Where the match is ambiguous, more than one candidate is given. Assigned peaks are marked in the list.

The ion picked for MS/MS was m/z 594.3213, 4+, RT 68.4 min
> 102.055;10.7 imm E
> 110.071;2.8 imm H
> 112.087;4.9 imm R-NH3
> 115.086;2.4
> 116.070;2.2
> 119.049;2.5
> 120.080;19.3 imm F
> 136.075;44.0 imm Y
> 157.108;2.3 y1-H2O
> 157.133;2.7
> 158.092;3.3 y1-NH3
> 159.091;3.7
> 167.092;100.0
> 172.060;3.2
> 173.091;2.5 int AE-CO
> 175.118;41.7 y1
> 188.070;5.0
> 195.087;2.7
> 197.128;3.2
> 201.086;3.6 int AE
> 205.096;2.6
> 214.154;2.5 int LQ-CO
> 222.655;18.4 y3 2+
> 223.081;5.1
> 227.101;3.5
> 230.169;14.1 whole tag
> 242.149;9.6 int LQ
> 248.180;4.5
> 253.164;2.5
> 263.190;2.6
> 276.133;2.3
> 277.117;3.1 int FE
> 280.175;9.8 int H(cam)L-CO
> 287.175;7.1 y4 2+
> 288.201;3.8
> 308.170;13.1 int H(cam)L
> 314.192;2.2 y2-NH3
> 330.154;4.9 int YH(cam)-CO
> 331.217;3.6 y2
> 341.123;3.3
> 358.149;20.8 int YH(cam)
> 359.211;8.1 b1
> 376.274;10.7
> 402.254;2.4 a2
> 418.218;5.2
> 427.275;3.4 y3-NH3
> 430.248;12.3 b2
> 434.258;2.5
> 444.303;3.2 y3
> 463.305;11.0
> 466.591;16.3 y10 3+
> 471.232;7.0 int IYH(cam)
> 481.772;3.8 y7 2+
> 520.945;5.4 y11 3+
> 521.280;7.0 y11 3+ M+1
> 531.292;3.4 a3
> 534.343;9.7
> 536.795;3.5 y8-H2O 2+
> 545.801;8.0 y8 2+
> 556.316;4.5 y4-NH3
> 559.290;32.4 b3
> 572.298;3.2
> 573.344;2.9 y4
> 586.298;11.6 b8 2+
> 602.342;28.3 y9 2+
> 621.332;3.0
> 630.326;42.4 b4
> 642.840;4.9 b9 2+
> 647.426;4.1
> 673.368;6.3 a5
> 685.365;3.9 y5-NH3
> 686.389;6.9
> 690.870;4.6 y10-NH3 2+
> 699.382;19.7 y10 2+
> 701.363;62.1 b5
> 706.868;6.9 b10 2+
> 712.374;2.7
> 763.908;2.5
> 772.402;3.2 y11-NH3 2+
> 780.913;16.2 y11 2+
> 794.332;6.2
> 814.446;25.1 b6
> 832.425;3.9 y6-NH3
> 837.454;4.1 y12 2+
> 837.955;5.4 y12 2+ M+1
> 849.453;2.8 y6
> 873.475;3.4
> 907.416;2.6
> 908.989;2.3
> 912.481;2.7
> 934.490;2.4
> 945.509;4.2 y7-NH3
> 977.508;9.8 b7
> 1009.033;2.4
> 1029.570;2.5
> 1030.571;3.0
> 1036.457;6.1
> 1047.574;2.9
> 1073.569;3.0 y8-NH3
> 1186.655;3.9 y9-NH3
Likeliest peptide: (tmt)-EAEAAIYH(cam)LQLFEELRR
Match confidence: 90%
Formula: C104[13C]4H169N28[15N]O31; Precursor mass error: -3.5 ppm; Bond coverage: 15 of 16; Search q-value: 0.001; From protein: Pyruvate kinase PKM (Pkm, P52480); Location: 384-400; Measured neutral mass: 2373.256 Da; Order taken from the database: F12-E13

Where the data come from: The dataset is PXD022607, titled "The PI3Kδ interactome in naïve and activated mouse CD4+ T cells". The analysed material came from Mus musculus. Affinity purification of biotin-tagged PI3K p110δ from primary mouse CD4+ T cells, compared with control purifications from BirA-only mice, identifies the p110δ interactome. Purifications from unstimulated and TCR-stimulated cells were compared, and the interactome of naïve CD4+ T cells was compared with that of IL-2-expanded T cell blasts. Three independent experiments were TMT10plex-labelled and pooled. Streptavidin pull-down of p110δ-AviTag or control from lysates; in-gel trypsin digestion; TMT10plex labelling; high-pH reversed-phase fractionation; nLC-MS/MS on Q Exactive Plus with HCD. Experimental condition: material: CD4+ T cell blasts; extract: streptavidin affinity purification; mixed: p110δ-AviTag vs control pull-down, unstimulated vs TCR-stimulated. Digestion was done with trypsin. The mass spectrometer used was Q Exactive Plus, with HCD as the fragmentation method.